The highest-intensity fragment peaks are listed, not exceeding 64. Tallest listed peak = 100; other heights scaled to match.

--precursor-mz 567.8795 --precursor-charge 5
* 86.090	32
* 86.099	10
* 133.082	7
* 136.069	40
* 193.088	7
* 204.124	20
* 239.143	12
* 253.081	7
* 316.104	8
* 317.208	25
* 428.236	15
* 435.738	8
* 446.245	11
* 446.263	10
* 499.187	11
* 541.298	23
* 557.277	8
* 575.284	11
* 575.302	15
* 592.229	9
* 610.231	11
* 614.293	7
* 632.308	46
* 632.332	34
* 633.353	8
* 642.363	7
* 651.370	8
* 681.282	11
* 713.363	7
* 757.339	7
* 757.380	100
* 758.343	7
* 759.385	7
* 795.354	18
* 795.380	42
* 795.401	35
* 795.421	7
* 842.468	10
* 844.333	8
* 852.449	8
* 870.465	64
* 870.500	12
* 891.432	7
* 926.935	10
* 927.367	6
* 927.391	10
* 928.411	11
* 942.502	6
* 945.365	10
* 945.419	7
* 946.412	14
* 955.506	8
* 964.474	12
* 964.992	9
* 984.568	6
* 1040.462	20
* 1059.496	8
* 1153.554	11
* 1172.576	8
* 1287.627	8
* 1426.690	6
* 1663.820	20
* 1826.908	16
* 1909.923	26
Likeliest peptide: VRLGDTDLIAEVEHDYTIYGEE(cam)LK (weak) / VRLGDTDLIAEVEHDYTIYGEELK(cam) (very weak) / VRLGDTDLIAEVEHDYTIYGE(cam)ELK (very weak)
Localization is not certain.
Measured neutral mass: 2834.361 Da
Ion assignments (first sequence):
86.099	immonium L/I
435.738	b8^2
446.263	y3
575.302	y4
632.332	y5
633.353	b12-NH3^2
642.363	b6
757.380	b7
795.380	y6
842.468	a8
852.449	b8-H2O
870.465	b8
891.432	y14^2
926.935	y15^2
964.474	b17^2
1172.576	y9
1287.627	y10
1663.820	b15
1826.908	b16
1909.923	b17-H2O

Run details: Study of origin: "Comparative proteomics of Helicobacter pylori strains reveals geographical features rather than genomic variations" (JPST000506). The sample: organism: Helicobacter pylori. Digested with trypsin.